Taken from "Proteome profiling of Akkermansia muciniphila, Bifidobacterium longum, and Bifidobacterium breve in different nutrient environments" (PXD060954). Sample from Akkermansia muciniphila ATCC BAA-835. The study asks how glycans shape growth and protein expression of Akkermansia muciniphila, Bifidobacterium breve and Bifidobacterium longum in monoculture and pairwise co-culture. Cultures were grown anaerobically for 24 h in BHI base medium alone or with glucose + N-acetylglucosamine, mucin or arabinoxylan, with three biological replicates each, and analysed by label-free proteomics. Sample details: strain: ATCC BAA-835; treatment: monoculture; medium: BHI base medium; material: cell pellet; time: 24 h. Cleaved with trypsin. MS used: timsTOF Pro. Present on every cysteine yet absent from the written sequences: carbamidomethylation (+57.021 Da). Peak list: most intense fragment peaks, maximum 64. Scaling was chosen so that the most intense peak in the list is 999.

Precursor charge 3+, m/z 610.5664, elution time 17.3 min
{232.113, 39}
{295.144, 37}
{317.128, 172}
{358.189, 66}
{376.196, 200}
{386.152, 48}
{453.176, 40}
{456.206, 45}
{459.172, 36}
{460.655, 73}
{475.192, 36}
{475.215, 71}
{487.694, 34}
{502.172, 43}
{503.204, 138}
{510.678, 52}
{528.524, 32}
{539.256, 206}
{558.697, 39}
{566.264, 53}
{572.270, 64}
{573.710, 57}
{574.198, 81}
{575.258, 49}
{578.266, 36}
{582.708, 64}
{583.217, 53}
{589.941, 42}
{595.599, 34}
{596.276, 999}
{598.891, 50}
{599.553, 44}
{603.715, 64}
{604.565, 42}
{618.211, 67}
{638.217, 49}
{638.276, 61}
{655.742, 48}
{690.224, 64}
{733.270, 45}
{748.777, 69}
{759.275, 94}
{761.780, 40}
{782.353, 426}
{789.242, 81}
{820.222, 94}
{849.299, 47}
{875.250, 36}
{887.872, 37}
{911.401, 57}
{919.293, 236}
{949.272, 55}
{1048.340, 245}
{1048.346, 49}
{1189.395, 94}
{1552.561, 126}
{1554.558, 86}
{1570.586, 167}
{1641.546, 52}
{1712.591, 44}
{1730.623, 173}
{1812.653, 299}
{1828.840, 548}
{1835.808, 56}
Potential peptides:
#1 VCGWYDNEWGYSNR with an aluminium ion in place of three protons (+23.958 Da); the site is not settled (confidence 90%)
Protein: Glyceraldehyde-3-phosphate dehydrogenase (Amuc_1417, B2UKW7); Residues: 308-321; Protein's organism: Akkermansia muciniphila; Measured neutral mass: 1828.677 Da
Peak assignments:
376.20  y3
539.26  y4
596.28  y5
782.35  y6
911.40  y7
456.21  y7^2
582.71  y9^2
1570.59  y12
1730.62  y13
317.13  b3
503.20  b4
919.29  b7
1048.34  b8
358.19  y3-H2O
578.27  y5-H2O
573.71  y9-H2O^2
574.20  y9-NH3^2
655.74  y10-NH3^2
748.78  y11-NH3^2
1552.56  y12-H2O
1712.59  y13-H2O
232.11  a2
475.22  a4
604.57  prec-H2O^3